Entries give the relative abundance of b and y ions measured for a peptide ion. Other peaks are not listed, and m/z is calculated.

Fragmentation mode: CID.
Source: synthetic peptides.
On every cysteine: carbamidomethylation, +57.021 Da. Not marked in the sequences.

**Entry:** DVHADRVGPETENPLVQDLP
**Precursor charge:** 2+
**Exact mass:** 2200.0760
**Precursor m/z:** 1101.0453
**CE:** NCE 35
352.1616/3 <b3>
423.1987/2 <b4>
472.2402/10 <y4>
538.2256/10 <b5>
571.3086/3 <y5>
653.8047/6 <b12²⁺>
684.3926/1 <y6>
694.3267/18 <b6>
710.8262/9 <b13²⁺>
759.3526/14 <b14²⁺>
781.4454/28 <y7>
793.3951/39 <b7>
815.8947/41 <b15²⁺>
832.4361/1 <y15²⁺>
850.4166/32 <b8>
865.4288/111 <b16²⁺>
895.4883/8 <y8>
929.4581/75 <b17²⁺>
947.4694/9 <b9>
986.9716/517 <b18²⁺>
993.9976/22 <y18²⁺>
1024.5310/1 <y9>
1043.5137/999 <b19²⁺>
1043.5319/999 <y19²⁺>
1076.5120/20 <b10>
1125.5786/6 <y10>
1177.5596/11 <b11>
1254.6212/1 <y11>
1306.6022/46 <b12>
1351.6740/12 <y12>
1408.6954/24 <y13>
1420.6451/74 <b13>
1507.7639/2 <y14>
1517.6979/2 <b14>
1630.7820/38 <b15>
1663.8650/7 <y15>
1729.8503/74 <b16>
1778.8920/10 <y16>
1849.9291/2 <y17>

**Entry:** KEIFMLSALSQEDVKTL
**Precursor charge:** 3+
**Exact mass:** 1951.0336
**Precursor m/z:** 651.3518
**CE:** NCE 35
181.1259/1 <y3²⁺>
233.1496/118 <y2>
258.1448/10 <b2>
288.1736/11 <y5²⁺>
325.1725/11 <b5²⁺>
361.2445/177 <y3>
371.2289/28 <b3>
381.7146/7 <b6²⁺>
416.7242/20 <y7²⁺>
425.2306/21 <b7²⁺>
460.2402/71 <y8²⁺>
460.3130/71 <y4>
460.7491/71 <b8²⁺>
517.2912/55 <b9²⁺>
518.2973/71 <b4>
552.3008/53 <y10²⁺>
560.8072/62 <b10²⁺>
575.3399/75 <y5>
624.8365/59 <b11²⁺>
649.3378/7 <b5>
689.3578/89 <b12²⁺>
704.3825/64 <y6>
746.8712/96 <b13²⁺>
762.4219/97 <b6>
791.4133/19 <y14²⁺>
796.4055/545 <b14²⁺>
832.4411/44 <y7>
849.4539/35 <b7>
860.4529/999 <b15²⁺>
910.9767/508 <b16²⁺>
912.4766/92 <y16²⁺>
919.4731/78 <y8>
920.4910/95 <b8>
1032.5571/18 <y9>
1033.5751/55 <b9>
1103.5942/8 <y10>
1120.6071/18 <b10>
1190.6263/2 <y11>
1248.6656/4 <b11>
1492.7352/6 <b13>
1591.8036/12 <b14>

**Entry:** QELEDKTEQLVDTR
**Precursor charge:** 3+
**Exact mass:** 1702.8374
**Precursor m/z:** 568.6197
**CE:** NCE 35
175.1190/15 <y1>
196.1004/2 <y3²⁺>
245.6346/27 <y4²⁺>
258.1085/44 <b2>
276.1666/999 <y2>
302.1767/40 <y5²⁺>
366.2060/63 <y6²⁺>
371.1925/17 <b3>
372.1821/9 <b6²⁺>
391.1936/201 <y3>
430.7273/10 <y7²⁺>
481.2511/21 <y8²⁺>
487.2273/60 <b8²⁺>
490.2620/418 <y4>
500.2351/13 <b4>
545.2986/108 <y9²⁺>
551.2566/64 <b9²⁺>
602.8120/537 <y10²⁺>
603.3461/537 <y5>
607.7986/38 <b10²⁺>
615.2620/13 <b5>
667.3333/195 <y11²⁺>
714.8463/440 <b12²⁺>
723.8754/259 <y12²⁺>
731.4046/99 <y6>
743.3570/25 <b6>
765.3701/2 <b13²⁺>
788.3967/18 <y13²⁺>
844.4047/39 <b7>
860.4472/2 <y7>
961.4949/8 <y8>
973.4473/11 <b8>
1101.5059/2 <b9>
1214.5900/1 <b10>
1313.6583/2 <b11>

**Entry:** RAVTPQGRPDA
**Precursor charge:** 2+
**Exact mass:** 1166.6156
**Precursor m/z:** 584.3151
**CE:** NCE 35
205.0819/2 <y2>
228.1455/4 <b2>
263.1608/1 <b5²⁺>
302.1347/50 <y3>
327.1901/14 <b6²⁺>
327.2139/14 <b3>
370.6879/4 <y7²⁺>
421.2118/3 <y8²⁺>
428.2616/44 <b4>
433.7514/223 <b8²⁺>
458.2358/3 <y4>
470.7460/3 <y9²⁺>
482.2778/14 <b9²⁺>
515.2573/8 <y5>
525.3143/7 <b5>
539.7913/999 <b10²⁺>
643.3158/3 <y6>
653.3729/38 <b6>
710.3944/26 <b7>
740.3686/37 <y7>
841.4163/20 <y8>
866.4955/6 <b8>
940.4847/22 <y9>
963.5483/1 <b9>
1011.5218/42 <y10>

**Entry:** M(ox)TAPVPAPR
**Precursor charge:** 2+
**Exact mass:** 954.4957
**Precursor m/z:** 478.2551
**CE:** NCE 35
175.1190/10 <y1>
220.6344/4 <y4²⁺>
249.0903/419 <b2>
270.1686/4 <y5²⁺>
272.1717/45 <y2>
318.6950/14 <y6²⁺>
320.1275/200 <b3>
343.2088/10 <y3>
354.2136/21 <y7²⁺>
417.1802/7 <b4>
440.2616/228 <y4>
516.2487/102 <b5>
539.3300/15 <y5>
613.3014/7 <b6>
636.3828/999 <y6>
684.3385/20 <b7>
707.4199/135 <y7>
781.3913/5 <b8>
808.4676/12 <y8>

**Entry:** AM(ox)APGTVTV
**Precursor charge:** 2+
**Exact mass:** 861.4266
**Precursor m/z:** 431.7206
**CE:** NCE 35
118.0863/1 <y1>
219.0798/674 <b2>
219.1339/674 <y2>
290.1169/263 <b3>
318.2024/188 <y3>
387.1697/39 <b4>
444.1911/7 <b5>
476.2715/12 <y5>
545.2388/289 <b6>
573.3243/414 <y6>
644.3073/999 <b7>
644.3614/999 <y7>
745.3549/582 <b8>

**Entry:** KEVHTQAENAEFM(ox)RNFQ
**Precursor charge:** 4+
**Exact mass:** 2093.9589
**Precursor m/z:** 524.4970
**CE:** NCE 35
147.0764/2 <y1>
179.1103/2 <b3²⁺>
199.1115/5 <b5³⁺>
258.1448/15 <b2>
265.4767/2 <b7³⁺>
282.6481/6 <y4²⁺>
294.1448/66 <y2>
298.1635/8 <b5²⁺>
308.4909/10 <b8³⁺>
356.1658/56 <y5²⁺>
357.2133/18 <b3>
362.1928/11 <b6²⁺>
370.1842/65 <b10³⁺>
408.1878/39 <y3>
413.1984/202 <b11³⁺>
429.7000/405 <y6²⁺>
462.2213/155 <b12³⁺>
462.2327/155 <b8²⁺>
494.2213/134 <y7²⁺>
494.2722/134 <b4>
511.2330/182 <b13³⁺>
519.2542/8 <b9²⁺>
554.7727/529 <b10²⁺>
563.2667/151 <b14³⁺>
564.2889/119 <y4>
595.3198/68 <b5>
613.2811/196 <y15³⁺>
619.2940/756 <b11²⁺>
650.3038/999 <b16³⁺>
651.2826/381 <y10²⁺>
656.2952/237 <y16³⁺>
692.8282/160 <b12²⁺>
711.3243/187 <y5>
723.3784/20 <b6>
766.3459/8 <b13²⁺>
794.4155/6 <b7>
801.3543/26 <y13²⁺>
844.3965/13 <b14²⁺>
858.3927/171 <y6>
901.4180/85 <b15²⁺>
919.4180/5 <y15²⁺>
923.4581/4 <b8>
987.4353/6 <y7>
1037.5011/3 <b9>
1058.4724/1 <y8>

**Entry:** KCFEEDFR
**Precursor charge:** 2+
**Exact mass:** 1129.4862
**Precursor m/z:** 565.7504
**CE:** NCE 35
175.1190/29 <y1>
283.1256/10 <b4²⁺>
289.1329/44 <b2>
322.1874/999 <y2>
347.6469/9 <b5²⁺>
348.1534/23 <y5²⁺>
405.1603/4 <b6²⁺>
421.6876/30 <y6²⁺>
436.2013/19 <b3>
437.2143/79 <y3>
478.6945/3 <b7²⁺>
501.7029/92 <y7²⁺>
694.2865/23 <b5>
695.2995/61 <y5>
809.3134/869 <b6>
842.3679/233 <y6>
956.3818/23 <b7>
1002.3986/458 <y7>

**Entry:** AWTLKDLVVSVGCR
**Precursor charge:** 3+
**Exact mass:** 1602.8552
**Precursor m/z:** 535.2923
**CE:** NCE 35
168.0784/1 <y2²⁺>
175.1190/4 <y1>
196.5892/1 <y3²⁺>
246.1234/18 <y4²⁺>
258.1237/17 <b2>
289.6394/80 <y5²⁺>
335.1496/57 <y2>
339.1736/189 <y6²⁺>
358.1923/1 <b6²⁺>
359.1714/5 <b3>
388.7078/9 <y7²⁺>
392.1711/999 <y3>
414.7343/15 <b7²⁺>
445.2498/4 <y8²⁺>
464.2686/149 <b8²⁺>
472.2554/6 <b4>
491.2395/207 <y4>
513.8027/383 <b9²⁺>
557.3188/221 <b10²⁺>
578.2715/332 <y5>
600.3504/19 <b5>
606.8530/342 <b11²⁺>
623.3528/17 <y11²⁺>
635.3637/72 <b12²⁺>
673.8766/92 <y12²⁺>
677.3399/154 <y6>
715.3774/16 <b6>
715.3790/16 <b13²⁺>
776.4083/1 <y7>
828.4614/30 <b7>
889.4924/1 <y8>
927.5298/182 <b8>
1026.5983/53 <b9>
1113.6302/18 <b10>

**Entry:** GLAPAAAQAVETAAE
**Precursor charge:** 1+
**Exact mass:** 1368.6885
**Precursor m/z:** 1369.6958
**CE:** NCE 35
391.1823/1 <y4>
410.2398/11 <b5>
481.2769/25 <b6>
520.2249/5 <y5>
552.3140/38 <b7>
619.2933/4 <y6>
680.3726/133 <b8>
690.3304/6 <y7>
751.4097/144 <b9>
818.3890/42 <y8>
850.4781/304 <b10>
889.4261/29 <y9>
960.4633/23 <y10>
979.5208/278 <b11>
1031.5004/30 <y11>
1080.5684/441 <b12>
1128.5531/363 <y12>
1151.6055/999 <b13>
1199.5902/158 <y13>
1222.6426/802 <b14>
1312.6743/2 <y14>

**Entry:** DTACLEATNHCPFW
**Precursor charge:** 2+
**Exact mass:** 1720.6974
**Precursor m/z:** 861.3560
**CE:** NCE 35
288.1190/9 <b3>
352.1656/29 <y2>
448.1497/48 <b4>
449.2183/149 <y3>
481.2029/7 <y7²⁺>
557.2351/38 <b10²⁺>
561.2337/79 <b5>
581.2427/29 <y9²⁺>
609.2490/140 <y4>
637.2504/87 <b11²⁺>
637.7848/87 <y10²⁺>
685.7768/59 <b12²⁺>
690.2763/183 <b6>
717.8001/75 <y11²⁺>
746.3079/261 <y5>
753.3187/165 <y12²⁺>
759.3110/999 <b13²⁺>
761.3134/247 <b7>
803.8425/220 <y13²⁺>
860.3508/1 <y6>
862.3611/1 <b8>
961.3985/282 <y7>
976.4041/51 <b9>
1032.4357/318 <y8>
1113.4629/123 <b10>
1161.4781/275 <y9>
1273.4937/245 <b11>
1274.5623/274 <y10>
1370.5464/9 <b12>
1434.5929/18 <y11>
1505.6300/6 <y12>
1517.6147/62 <b13>